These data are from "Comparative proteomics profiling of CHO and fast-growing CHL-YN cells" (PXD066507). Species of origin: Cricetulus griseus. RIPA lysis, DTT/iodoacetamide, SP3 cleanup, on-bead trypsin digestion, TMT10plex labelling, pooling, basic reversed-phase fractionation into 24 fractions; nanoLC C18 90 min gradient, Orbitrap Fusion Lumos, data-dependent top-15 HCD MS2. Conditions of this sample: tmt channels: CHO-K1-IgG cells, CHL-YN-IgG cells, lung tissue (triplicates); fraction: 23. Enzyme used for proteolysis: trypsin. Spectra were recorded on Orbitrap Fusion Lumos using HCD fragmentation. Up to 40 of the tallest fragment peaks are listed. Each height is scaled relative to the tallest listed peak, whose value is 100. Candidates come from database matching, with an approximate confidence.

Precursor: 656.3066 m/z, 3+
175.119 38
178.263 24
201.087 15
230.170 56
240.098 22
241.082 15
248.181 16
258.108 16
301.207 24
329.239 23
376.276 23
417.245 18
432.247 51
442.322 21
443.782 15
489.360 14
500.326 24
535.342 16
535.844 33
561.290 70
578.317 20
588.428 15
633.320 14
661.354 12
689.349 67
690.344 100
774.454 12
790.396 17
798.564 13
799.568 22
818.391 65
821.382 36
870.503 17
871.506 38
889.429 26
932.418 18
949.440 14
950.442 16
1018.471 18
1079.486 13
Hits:
* [TMT6plex]-AMEQEAEQMGSELER, high
Theoretical neutral mass: 1965.8975 Da | Precursor error: +0.2 ppm | Explained intensity: 66% | Cleavages seen: 12 of 14 | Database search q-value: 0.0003 | Order not shown by the fragments: S11-E12, L13-E14
Peaks accounted for: 175.119 -> y1 | 417.245 -> y3 | 633.320 -> y5 | 690.344 -> y6 | 821.382 -> y7 | 949.440 -> y8 | 301.207 -> b1 | 432.247 -> b2 | 561.290 -> b3 | 689.349 -> b4 | 818.391 -> b5 | 889.429 -> b6 | 1018.471 -> b7 | 932.418 -> y8-NH3 | 661.354 -> a4 | 790.396 -> a5 | 201.087 -> int. EA | 240.098 -> int. EQ-H2O | 258.108 -> int. EQ | 230.170 -> cleaved tag | 950.442 -> y8 isotope